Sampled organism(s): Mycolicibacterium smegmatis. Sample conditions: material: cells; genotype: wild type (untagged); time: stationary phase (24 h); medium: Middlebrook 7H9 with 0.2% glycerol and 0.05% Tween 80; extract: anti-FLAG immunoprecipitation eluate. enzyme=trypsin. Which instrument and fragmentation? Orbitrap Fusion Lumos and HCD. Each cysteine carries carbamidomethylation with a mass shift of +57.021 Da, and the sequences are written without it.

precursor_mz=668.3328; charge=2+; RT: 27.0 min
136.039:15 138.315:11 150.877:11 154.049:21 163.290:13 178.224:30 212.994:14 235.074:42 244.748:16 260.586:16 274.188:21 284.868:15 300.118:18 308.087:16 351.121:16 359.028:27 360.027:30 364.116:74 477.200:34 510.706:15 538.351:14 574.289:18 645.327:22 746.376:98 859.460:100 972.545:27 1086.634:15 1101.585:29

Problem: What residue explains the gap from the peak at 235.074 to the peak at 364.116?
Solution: Peak-to-peak difference 129.042; matches glutamate (E), residue mass 129.043.

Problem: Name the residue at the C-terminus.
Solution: R (arginine).

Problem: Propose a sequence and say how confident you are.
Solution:
1) SM[+15.9949]ELLTANGEVR (confidence 0.99)

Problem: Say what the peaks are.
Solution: 274.188 = y2+, 574.289 = y5+, 645.327 = y6+, 746.376 = y7+, 859.460 = y8+, 972.545 = y9+, 1101.585 = y10+, 235.074 = b2+, 364.116 = b3+, 477.200 = b4+, 300.118 = b3-CH4SO+